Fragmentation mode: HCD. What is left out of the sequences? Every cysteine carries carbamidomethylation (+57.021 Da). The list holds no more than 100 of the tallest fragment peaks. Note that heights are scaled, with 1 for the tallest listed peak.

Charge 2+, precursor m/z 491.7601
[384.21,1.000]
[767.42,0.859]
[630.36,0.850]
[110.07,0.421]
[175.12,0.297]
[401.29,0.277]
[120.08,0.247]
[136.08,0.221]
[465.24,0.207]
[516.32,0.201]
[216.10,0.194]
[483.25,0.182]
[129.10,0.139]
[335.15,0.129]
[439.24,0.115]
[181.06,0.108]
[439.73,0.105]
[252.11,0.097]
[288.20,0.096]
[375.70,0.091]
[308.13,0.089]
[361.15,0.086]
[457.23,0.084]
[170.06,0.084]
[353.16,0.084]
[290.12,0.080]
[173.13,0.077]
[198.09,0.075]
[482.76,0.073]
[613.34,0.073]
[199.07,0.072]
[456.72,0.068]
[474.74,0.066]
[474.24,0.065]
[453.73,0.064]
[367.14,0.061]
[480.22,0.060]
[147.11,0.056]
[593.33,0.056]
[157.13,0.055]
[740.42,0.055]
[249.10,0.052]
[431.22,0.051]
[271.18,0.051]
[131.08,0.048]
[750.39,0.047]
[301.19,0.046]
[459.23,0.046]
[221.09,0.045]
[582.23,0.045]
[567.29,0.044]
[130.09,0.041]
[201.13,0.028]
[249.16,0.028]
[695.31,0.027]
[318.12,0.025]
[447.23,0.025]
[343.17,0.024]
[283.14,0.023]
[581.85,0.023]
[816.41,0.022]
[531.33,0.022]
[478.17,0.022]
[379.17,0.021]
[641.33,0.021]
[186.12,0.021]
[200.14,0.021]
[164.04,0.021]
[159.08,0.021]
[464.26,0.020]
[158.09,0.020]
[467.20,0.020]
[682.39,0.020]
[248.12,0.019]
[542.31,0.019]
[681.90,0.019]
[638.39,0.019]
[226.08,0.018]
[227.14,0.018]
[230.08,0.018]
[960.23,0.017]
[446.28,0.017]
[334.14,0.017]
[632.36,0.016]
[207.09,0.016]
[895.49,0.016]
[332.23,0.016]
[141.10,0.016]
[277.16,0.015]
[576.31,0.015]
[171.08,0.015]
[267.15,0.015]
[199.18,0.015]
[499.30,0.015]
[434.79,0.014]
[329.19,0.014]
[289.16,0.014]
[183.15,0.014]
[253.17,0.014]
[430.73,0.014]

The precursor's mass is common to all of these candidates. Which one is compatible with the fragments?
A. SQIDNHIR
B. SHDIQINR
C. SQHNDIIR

C. b and y ion matches: 7 for A, 1 for B and 12 for C.

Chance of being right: 0.99
Peak annotations:
- immonium H, 110.07
- y1-NH3, 158.09
- y1, 175.12
- b2-H2O, 198.09
- b2-NH3, 199.07
- b2, 216.10
- int ND, 230.08
- int HN, 252.11
- y2-NH3, 271.18
- y2, 288.20
- b3-H2O, 335.15
- b3, 353.16
- int HND, 367.14
- y6-NH3++, 375.70
- y6++, 384.21
- y3, 401.29
- y7-H2O++, 439.24
- y7-NH3++, 439.73
- b4, 467.20
- int HNDI, 480.22
- precursor-H2O++, 482.76
- precursor-NH3++, 483.25
- y4, 516.32
- b5, 582.23
- y5-NH3, 613.34
- y5, 630.36
- b6, 695.31
- y6-NH3, 750.39
- y6, 767.42